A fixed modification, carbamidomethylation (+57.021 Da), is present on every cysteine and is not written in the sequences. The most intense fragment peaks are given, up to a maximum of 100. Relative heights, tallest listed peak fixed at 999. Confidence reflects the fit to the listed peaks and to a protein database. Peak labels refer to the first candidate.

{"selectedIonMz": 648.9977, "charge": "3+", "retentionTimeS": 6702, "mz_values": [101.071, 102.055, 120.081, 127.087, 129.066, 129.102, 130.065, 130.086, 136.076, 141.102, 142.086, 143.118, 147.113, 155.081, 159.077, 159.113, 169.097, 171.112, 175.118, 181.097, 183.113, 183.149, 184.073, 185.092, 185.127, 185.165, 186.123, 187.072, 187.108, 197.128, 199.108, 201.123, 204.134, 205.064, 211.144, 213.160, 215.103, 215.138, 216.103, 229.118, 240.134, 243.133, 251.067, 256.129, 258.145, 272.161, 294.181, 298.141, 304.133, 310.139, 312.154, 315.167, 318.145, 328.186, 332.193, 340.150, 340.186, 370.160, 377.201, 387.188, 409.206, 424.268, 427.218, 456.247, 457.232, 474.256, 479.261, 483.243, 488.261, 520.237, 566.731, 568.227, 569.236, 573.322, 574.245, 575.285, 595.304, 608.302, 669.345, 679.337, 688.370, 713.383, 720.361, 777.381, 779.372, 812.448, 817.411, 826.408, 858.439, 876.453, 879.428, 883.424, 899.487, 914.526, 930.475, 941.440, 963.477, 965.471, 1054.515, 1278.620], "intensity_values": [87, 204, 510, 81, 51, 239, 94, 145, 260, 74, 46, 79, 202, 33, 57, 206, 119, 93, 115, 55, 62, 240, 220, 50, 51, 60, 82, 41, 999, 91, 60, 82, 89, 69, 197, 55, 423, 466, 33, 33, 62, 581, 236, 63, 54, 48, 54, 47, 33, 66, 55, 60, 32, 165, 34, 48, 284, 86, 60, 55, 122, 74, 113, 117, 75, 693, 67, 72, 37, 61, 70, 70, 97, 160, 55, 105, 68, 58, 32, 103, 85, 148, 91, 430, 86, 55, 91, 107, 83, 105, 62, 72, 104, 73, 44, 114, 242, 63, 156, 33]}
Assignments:
- 147.113: y1
- 377.201: y3
- 474.256: y4
- 573.322: y5
- 720.361: y6
- 777.381: y7
- 876.453: y8
- 963.477: y9
- 575.285: y11^2+
- 1278.620: y12
- 215.103: b2
- 328.186: b3
- 457.232: b4
- 883.424: b8
- 129.102: y1-H2O
- 130.086: y1-NH3
- 258.145: y2-H2O
- 456.247: y4-H2O
- 229.118: y4-NH3^2+
- 713.383: y7-CH4SO
- 812.448: y8-CH4SO
- 858.439: y8-H2O
- 899.487: y9-CH4SO
- 187.108: a2
- 304.133: internal-VGM[Oxidation]
- 340.186: internal-IEP
- 427.218: internal-PLES
- 102.055: immonium E
Candidates, best first: {"DVIEPLESVSVGM[Oxidation]VPTEK": 0.99}
Molecular formula: C84H141N19O31S; Intensity explained: 43%; Bond coverage: 14 of 17; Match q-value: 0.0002; From protein: PsbP C-terminal domain-containing protein (D9Q98_008738, A0A9D4TIJ1); Position in protein: 102-119; Organism: Chlorella vulgaris
Likely co-fragmented peptide: LELDFAEFQGK (2+), giving y2 204.134, b2 243.133, y3 332.193, y4 479.261, y5 608.302, y6 679.337, y7 826.408, y8 941.440, y9 1054.515

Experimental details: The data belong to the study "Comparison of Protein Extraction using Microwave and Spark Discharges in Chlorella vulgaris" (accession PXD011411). The origin of the sample is Chlorella vulgaris. Pellets bead-homogenised in TRIS/NaCl/TCEP buffer with CHAPS rinse; acetone precipitation, TCEP reduction, iodoacetamide alkylation, trypsin digestion, C18 stage-tip desalting; nano-LC reversed-phase C18 245 min gradient on Q Exactive, DDA Top10 HCD, label-free. Conditions of this sample: material: whole cells; treatment: spark discharge; extract: pellet; time: directly processed. The enzyme used for digestion was trypsin. For these measurements the instrument was Q Exactive and fragmentation was done by HCD.